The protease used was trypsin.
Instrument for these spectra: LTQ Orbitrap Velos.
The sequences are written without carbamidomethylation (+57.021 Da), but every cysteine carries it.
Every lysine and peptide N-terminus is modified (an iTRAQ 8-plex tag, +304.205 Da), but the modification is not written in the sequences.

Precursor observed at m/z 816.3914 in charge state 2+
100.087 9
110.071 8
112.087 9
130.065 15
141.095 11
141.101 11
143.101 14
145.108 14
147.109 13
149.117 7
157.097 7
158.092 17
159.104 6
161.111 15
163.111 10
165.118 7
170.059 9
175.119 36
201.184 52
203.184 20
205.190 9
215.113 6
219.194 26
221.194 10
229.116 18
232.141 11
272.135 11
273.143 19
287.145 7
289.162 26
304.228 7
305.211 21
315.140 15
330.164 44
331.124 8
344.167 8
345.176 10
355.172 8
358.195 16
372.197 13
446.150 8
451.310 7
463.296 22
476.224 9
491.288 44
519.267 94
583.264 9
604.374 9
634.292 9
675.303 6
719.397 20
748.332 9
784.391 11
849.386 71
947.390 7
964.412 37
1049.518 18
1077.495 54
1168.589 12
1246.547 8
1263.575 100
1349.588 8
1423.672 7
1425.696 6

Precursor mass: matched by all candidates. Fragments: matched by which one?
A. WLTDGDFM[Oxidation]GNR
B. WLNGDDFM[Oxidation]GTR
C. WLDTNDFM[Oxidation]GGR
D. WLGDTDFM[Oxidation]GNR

Select C (WLDTNDFM[Oxidation]GGR). Count the b and y ions that match: 4 for A, 3 for B, 8 for C and 4 for D.

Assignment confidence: 0.99
Peak annotations: [(112.087, "Imm-R-17"), (158.092, "y1-17"), (175.119, "y1"), (215.113, "y2-17"), (232.141, "y2"), (272.135, "y3-17"), (289.162, "y3"), (305.211, "intact tag"), (372.197, "y4-64"), (463.296, "a1"), (491.288, "b1"), (519.267, "y5-64"), (583.264, "y5"), (604.374, "b2"), (634.292, "y6-64"), (719.397, "b3"), (748.332, "y7-64"), (784.391, "precursor-64^2+"), (849.386, "y8-64"), (964.412, "y9-64"), (1049.518, "b6"), (1077.495, "y10-64")]